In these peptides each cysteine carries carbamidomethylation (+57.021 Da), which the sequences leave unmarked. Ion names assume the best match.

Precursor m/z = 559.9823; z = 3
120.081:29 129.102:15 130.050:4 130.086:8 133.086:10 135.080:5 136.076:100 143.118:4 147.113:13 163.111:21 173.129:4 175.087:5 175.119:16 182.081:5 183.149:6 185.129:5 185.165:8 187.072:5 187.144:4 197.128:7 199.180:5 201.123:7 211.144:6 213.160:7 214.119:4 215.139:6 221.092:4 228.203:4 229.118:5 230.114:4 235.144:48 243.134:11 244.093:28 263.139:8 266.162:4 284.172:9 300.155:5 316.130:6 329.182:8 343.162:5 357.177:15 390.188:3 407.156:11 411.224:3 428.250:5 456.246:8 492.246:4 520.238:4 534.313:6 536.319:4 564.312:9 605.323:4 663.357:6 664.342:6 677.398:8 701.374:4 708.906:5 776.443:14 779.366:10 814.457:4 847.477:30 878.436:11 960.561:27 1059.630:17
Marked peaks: 147.113 y1 +K | 284.172 y2 +H | 534.313 y4 +HL | 663.357 y5 +E | 776.443 y6 +L | 847.477 y7 +A | 960.561 y8 +L | 1059.630 y9 +V | 263.139 b2 +VY | 129.102 y1-18 | 130.086 y1-17 | 266.162 y2-18 | 235.144 a2 | 185.129 int(LA) | 185.165 int(IV-28) | 187.072 int(GE) | 213.160 int(IV) | 215.139 int(EI-28) | 221.092 int(YG) | 243.134 int(EI) | 244.093 int(GGE) | 300.155 int(GEI) | 357.177 int(GGEI) | 407.156 int(YGGE) | 136.076 imm(Y)
Peptide matches: {"VYGGEIVLALEHLHK": 0.99}
Chemical formula: C78H124N20O21; Matched intensity: 61%; Bonds covered: 9 of 14; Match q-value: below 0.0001; Source protein: Ribosomal protein S6 kinase alpha-4 (RPS6KA4, O75676); Location: 140-154; Order not shown by the fragments: V1-Y2, G3-I6, H12-L13

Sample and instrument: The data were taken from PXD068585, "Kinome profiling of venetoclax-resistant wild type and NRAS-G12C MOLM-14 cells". The sample was prepared from Homo sapiens. Sample conditions: strain: MOLM-14; material: cells; genotype: NRAS G12C; extract: multiplexed kinase inhibitor bead enrichment. Digestion: trypsin. Precursors were fragmented using HCD; instrument: Q Exactive HF.